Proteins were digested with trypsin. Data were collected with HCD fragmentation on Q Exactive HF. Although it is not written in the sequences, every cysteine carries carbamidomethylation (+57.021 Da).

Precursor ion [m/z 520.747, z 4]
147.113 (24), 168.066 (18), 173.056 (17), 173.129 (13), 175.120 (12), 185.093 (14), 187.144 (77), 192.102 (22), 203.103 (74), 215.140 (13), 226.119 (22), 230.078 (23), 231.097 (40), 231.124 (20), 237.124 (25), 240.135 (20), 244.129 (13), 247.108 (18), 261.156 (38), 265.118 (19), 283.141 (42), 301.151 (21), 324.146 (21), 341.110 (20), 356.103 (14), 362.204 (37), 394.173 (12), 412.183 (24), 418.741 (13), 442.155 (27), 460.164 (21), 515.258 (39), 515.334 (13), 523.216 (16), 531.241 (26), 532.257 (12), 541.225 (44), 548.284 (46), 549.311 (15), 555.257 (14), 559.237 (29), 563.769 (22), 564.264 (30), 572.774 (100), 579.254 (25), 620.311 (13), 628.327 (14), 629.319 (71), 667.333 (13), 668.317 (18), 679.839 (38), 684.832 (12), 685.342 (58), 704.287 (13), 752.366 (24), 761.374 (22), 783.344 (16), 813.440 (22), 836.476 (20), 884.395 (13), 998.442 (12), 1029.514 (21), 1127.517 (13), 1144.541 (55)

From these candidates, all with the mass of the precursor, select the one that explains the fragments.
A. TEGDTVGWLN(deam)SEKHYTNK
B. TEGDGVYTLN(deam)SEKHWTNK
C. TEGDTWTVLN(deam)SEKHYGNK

The answer is B. Tally of matched b and y ions: 4 for A, 16 for B and 3 for C.

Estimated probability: 99%
What each peak is: 147.113 (y1+), 173.056 (internal-GD), 187.144 (internal-TL-CO), 203.103 (a2+), 215.140 (internal-TL), 230.078 (internal-GDG), 231.097 (b2+), 237.124 (internal-YT-CO), 244.129 (y2-NH3+), 247.108 (internal-YT-H2O), 261.156 (y2+), 265.118 (internal-YT), 324.146 (internal-HW), 362.204 (y3+), 442.155 (b5-H2O+), 460.164 (b5+), 515.258 (y8++), 531.241 (a6+), 541.225 (b6-H2O+), 548.284 (y4+), 559.237 (b6+), 563.769 (y9-H2O++), 564.264 (y9-NH3++), 572.774 (y9++), 620.311 (y10-H2O++), 629.319 (y10++), 667.333 (y5-H2O+), 668.317 (y5-NH3+), 679.839 (y11++), 685.342 (y5+), 704.287 (b7-H2O+), 752.366 (y12-H2O++), 761.374 (y12++), 813.440 (y6+), 1029.514 (y8+), 1127.517 (y9-NH3+), 1144.541 (y9+)